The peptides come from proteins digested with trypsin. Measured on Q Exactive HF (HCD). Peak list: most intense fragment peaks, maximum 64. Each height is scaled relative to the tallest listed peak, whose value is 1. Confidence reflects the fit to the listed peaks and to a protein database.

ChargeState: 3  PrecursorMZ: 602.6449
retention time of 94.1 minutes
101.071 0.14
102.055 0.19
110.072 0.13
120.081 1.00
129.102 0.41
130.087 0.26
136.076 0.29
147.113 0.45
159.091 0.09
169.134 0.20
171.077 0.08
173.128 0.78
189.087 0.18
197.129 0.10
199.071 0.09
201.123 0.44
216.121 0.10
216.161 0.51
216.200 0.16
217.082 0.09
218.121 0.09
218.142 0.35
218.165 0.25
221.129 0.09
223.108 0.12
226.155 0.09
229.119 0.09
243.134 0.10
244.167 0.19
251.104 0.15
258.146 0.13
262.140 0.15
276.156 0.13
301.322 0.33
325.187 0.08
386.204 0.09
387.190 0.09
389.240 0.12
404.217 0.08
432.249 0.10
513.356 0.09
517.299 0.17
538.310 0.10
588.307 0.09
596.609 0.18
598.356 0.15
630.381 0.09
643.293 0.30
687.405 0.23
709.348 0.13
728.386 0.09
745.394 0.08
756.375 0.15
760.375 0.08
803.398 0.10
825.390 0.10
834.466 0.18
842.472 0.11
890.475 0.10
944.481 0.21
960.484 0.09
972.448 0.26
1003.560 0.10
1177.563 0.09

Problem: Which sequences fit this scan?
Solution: (-17.03)-QFNRNLSEFGLIQEK
Match confidence: secure

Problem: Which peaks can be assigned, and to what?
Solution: immonium Q (101.07), immonium E (102.06), immonium F (120.08), y1-18 (129.10), y1-17 (130.09), y1 (147.11), y2-18 (258.15), y2 (276.16), y3-18 (386.20), y3-17 (387.19), y3 (404.22), y4 (517.30), y5 (630.38), b5 (643.29), y6 (687.41), a6 (728.39), b6 (756.38), b7-18 (825.39), y7 (834.47), b8 (972.45)

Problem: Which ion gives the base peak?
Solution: Ion immonium F is the peak at m/z 120.081: the immonium ion of phenylalanine.